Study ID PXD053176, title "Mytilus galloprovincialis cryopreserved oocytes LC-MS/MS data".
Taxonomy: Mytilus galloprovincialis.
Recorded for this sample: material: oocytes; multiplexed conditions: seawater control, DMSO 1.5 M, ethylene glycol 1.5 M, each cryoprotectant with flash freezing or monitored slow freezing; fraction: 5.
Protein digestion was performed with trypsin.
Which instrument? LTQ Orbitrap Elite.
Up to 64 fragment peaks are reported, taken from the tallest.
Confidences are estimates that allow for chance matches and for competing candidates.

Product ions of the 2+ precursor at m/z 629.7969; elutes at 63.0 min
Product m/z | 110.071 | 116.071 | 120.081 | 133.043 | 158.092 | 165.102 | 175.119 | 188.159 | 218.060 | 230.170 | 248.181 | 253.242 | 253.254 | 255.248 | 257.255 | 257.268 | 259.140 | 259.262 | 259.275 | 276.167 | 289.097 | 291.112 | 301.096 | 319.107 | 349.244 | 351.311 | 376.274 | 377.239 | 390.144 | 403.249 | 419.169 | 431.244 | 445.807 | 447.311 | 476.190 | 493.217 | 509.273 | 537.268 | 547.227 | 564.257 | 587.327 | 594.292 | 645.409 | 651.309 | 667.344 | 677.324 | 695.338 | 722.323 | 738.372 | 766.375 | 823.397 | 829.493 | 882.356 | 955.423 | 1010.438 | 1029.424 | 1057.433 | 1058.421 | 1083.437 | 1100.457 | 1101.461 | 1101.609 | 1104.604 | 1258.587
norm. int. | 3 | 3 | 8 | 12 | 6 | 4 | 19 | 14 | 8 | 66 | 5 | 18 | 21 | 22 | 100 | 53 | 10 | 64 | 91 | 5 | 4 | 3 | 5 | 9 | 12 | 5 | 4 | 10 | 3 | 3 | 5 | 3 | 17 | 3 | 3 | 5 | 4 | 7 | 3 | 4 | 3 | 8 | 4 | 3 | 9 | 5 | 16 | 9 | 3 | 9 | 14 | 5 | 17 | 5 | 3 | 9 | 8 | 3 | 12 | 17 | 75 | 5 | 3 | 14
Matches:
1. [+229.1629]-FC[+57.0215]GTAGC[+57.0215]TR (confidence 99%)
Modified residues: a TMT 6/10/11-plex tag on the N-terminus, carbamidomethylation on C2 and carbamidomethylation on C7; Matched intensity: 31%; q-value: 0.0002; Neutral mass: 1257.579 Da; Order taken from the database: none
Annotated peaks:
intact tag	230.170
y1+	175.119
y8+	882.356
b4+	695.338
b6+	823.397
parent+	1258.587
imm. C(cam)	133.043
a1+	349.244
y2-NH3+	259.140
b1+	377.239
y7+	722.323
a4+	667.344
b5+	766.375
imm. F	120.081
b3+	594.292
b2+	537.268
y1-NH3+	158.092
y4+	493.217
b4-H2O+	677.324
y2+	276.167
y3-NH3+	419.169
y5+	564.257
a2+	509.273
y4-NH3+	476.190
y5-NH3+	547.227